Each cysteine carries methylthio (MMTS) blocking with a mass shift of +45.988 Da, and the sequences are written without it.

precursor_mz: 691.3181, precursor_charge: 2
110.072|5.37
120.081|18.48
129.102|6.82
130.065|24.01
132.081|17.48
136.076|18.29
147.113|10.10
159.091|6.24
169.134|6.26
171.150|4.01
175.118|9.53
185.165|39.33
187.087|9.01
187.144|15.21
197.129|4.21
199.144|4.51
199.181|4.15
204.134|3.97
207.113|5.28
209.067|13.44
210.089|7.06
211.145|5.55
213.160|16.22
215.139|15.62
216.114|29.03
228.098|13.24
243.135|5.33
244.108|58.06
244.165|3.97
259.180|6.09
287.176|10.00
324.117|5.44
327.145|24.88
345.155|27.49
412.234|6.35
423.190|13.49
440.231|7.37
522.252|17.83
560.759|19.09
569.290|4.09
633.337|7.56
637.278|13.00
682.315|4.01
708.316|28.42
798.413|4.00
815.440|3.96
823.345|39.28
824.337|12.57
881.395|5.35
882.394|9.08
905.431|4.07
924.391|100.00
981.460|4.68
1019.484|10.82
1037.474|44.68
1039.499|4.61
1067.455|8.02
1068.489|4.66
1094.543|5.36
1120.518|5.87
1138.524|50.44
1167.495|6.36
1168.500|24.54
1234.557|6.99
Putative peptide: GWTLTDADVVCR
Posterior probability: 99%
Other candidates: none
Elemental formula: C58H92N16O19S2
Calculated mass: 1380.6166 Da
Precursor error: +3.6 ppm
Matched intensity: 57%
Bond coverage: 9 of 11
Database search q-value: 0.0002
Organism: Rattus norvegicus
Measured neutral mass: 1380.622 Da
Peak labels: 175.12 -> y(1), 324.12 -> y(2), 522.25 -> y(4), 637.28 -> y(5), 708.32 -> y(6), 823.35 -> y(7), 924.39 -> y(8), 1037.47 -> y(9), 1138.52 -> y(10), 244.11 -> b(2), 345.16 -> b(3), 1120.52 -> y(10)-H2O, 560.76 -> y(10)-H2O²⁺, 327.15 -> b(3)-H2O, 440.23 -> b(4)-H2O, 216.11 -> a(2), 682.32 -> precursor-H2O²⁺, 171.15 -> internal VV-CO, 187.14 -> internal TL-CO, 197.13 -> internal TL-H2O, 199.14 -> internal VV, 215.14 -> internal TL, 159.09 -> immonium W

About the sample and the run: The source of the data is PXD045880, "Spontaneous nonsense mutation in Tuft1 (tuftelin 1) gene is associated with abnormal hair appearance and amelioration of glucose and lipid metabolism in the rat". Source species: Rattus norvegicus. Recorded for this sample: strain: BXH6 recombinant inbred; material: liver; genotype: wild type. Digestion of the proteins employed trypsin. Note that the data were acquired on Orbitrap Exploris 480 with HCD fragmentation.